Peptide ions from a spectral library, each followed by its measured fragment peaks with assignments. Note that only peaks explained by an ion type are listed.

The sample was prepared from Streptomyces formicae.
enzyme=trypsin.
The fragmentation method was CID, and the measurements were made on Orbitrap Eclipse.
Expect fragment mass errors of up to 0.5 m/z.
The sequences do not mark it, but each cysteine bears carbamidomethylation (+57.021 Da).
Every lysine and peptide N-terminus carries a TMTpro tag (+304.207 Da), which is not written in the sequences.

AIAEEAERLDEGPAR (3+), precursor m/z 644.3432
400.18 43 y4
401.18 12 y4+i
509.93 11 b7(2+)
529.23 82 y5
530.24 28 y5+i
557.24 21 y10(2+)
560.27 7 b3
621.78 38 y11(2+)
689.35 18 b4
690.38 9 b4+i
702.36 100 b10(2+)
757.34 8 y7
766.90 44 b11(2+)
794.85 12 b12(2+)
818.42 14 b5
819.39 8 b5+i
878.86 22 b14(2+)
Conf.: very high, 99%

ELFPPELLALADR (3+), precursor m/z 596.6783
290.17 3 y2
361.16 7 y3
474.21 12 y4
547.76 100 y10(2+)
565.73 17 b7(2+)
622.33 12 b8(2+)
657.84 18 b9(2+)
658.43 12 y6
694.38 52 b3
695.38 9 b3+i
714.45 7 b10(2+)
750.21 15 b11(2+)
771.36 4 y7
807.60 4 b12(2+)
997.46 5 y9
Conf.: very high, 99%